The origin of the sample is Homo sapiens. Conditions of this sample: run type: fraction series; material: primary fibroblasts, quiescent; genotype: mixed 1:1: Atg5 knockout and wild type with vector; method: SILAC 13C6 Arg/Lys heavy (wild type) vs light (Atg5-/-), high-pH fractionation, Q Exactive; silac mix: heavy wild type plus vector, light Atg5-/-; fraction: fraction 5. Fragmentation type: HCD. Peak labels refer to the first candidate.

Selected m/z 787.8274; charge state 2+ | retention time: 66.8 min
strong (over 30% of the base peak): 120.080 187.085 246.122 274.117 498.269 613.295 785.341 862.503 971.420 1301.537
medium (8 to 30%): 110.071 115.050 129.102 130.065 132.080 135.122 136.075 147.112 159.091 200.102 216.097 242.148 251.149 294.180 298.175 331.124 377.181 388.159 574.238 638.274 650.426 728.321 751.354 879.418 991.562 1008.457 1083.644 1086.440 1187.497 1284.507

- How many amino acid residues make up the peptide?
  13 residues in total.

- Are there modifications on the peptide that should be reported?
  Yes. Reportable: deamidation on N9.

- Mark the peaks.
  y1 147.112 | y2 294.180 | y4 498.269 | y5 613.295 | y6 728.321 | y7 785.341 | y8 971.420 | y9 1086.440 | y10 1187.497 | y11 1301.537 | b2 274.117 | b3 388.159 | y1-H2O 129.102 | y11-NH3 1284.507 | a2 246.122 | NT internal 216.097 | NTD internal 331.124 | immonium F 120.080 | immonium W 159.091

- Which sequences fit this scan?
  SWNTDWGDN(deam)GFFK
Conf.: 99%

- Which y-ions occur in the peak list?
  y1, y2, y4, y5, y6, y7, y8, y9, y10 and y11.

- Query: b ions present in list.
  b2 and b3.

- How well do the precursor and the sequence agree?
  Expected m/z 787.8310; deviation -4.5 ppm.

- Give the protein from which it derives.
  Cathepsin B (CTSB, P07858), residues 299 to 311.